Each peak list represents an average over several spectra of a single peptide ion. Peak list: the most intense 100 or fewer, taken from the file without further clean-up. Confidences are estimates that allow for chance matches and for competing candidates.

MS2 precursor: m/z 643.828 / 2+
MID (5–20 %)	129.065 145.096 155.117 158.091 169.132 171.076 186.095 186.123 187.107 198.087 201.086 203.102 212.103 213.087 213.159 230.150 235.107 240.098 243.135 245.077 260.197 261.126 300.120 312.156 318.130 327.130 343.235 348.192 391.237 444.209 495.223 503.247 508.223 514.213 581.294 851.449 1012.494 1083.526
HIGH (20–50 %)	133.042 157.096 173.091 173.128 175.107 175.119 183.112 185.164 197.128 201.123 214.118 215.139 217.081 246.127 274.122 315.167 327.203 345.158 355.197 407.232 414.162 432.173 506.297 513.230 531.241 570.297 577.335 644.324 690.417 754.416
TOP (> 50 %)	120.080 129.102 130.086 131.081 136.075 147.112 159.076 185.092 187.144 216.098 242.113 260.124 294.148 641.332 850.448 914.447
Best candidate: SATLC[Carbamidomethyl]IAYLM[Oxidation]K
Assignment confidence: confident, 99%
Monoisotopic mass: 1285.6410 Da
Matched intensity: 50%
Cleavages seen: 9 of 10
From protein: Dual specificity protein phosphatase 14 (DUSP14, O95147)
Protein positions: 118-128
Species: Homo sapiens
Residues whose order the peaks leave open: S1-A2
Assigned peaks: 129.10 y1-H2O, 130.09 y1-NH3, 131.08 a2, 133.04 immonium C(cam), 136.08 immonium Y, 147.11 y1, 159.08 b2, 230.15 y2-CH4SO, 242.11 b3-H2O, 260.12 b3, 261.13 b3 M+1, 294.15 y2, 343.24 y3-CH4SO, 345.16 internal C[Carbamidomethyl]IA, 348.19 internal IAY, 355.20 b4-H2O, 407.23 y3, 495.22 internal AYLM[Oxidation], 506.30 y4-CH4SO, 508.22 internal C[Carbamidomethyl]IAY, 570.30 y4, 577.34 y5-CH4SO, 641.33 y5, 690.42 y6-CH4SO, 754.42 y6, 850.45 y7-CH4SO, 851.45 y7-CH4SO M+1, 914.45 y7

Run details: organism=Homo sapiens. Acquired with HCD fragmentation.